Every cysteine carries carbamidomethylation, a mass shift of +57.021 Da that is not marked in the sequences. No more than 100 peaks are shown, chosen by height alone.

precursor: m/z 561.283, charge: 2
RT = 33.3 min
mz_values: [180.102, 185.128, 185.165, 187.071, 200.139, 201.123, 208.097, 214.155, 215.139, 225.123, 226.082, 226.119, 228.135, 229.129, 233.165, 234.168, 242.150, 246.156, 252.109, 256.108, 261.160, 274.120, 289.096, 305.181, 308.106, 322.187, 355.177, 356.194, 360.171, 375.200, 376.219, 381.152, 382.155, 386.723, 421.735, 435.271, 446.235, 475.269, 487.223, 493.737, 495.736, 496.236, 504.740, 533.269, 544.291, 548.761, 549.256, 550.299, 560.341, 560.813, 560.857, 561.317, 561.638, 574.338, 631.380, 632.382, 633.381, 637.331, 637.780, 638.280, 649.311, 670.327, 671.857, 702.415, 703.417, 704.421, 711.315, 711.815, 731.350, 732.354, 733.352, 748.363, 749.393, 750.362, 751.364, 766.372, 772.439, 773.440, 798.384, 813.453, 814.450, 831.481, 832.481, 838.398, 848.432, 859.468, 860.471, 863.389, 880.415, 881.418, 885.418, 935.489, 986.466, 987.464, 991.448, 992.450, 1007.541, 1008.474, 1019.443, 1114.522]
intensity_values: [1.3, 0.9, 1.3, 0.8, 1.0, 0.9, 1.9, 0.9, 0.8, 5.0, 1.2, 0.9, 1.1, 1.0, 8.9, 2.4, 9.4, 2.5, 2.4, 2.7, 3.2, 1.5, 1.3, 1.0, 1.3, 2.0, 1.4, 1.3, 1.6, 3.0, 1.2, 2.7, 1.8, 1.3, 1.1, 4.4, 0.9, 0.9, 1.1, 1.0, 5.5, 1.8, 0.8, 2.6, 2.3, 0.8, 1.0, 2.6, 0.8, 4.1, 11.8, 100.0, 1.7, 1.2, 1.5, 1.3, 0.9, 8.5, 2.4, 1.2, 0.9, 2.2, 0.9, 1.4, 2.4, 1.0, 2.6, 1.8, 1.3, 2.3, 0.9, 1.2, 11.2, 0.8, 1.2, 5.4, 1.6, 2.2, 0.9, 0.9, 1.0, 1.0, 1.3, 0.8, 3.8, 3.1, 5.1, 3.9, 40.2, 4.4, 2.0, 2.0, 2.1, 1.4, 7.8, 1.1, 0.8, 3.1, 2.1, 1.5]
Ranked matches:
* LQNESDLFR (0.99)
Modifications: none; Intensity explained: 31%; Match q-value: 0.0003; Taxon: Chaetomium thermophilum; Precursor neutral mass: 1120.551 Da; Residues whose order the peaks leave open: F8-R9
Assignments:
ion	m/z
y7	880.415
b2	242.150
y5	637.331
y8-NH3	991.448
y8-H2O++	495.736
y6	766.372
b2-NH3	225.123
y3	435.271
y7 13C	881.418
y7-NH3	863.389
y8	1008.474
y4-NH3	533.269
y4	550.299
y2	322.187
y8-H2O++ 13C	496.236
b3	356.194
y6-H2O	748.363
y8-NH3 13C	992.450
a2	214.155
y8++	504.740
Looks chimeric with: FLFCQTSQHSAEAR [z=3] - y2 246.156, b2 261.160, y3 375.200, y4 446.235, y6 670.327, y7 798.384, y8 885.418, y9 986.466, y10 1114.522

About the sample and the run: The sample was sourced from Thermochaetoides thermophila. The sample: material: purified mitochondrial complex I. The peptides result from digestion with trypsin. Instrument: Orbitrap Fusion Lumos (fragmentation by HCD).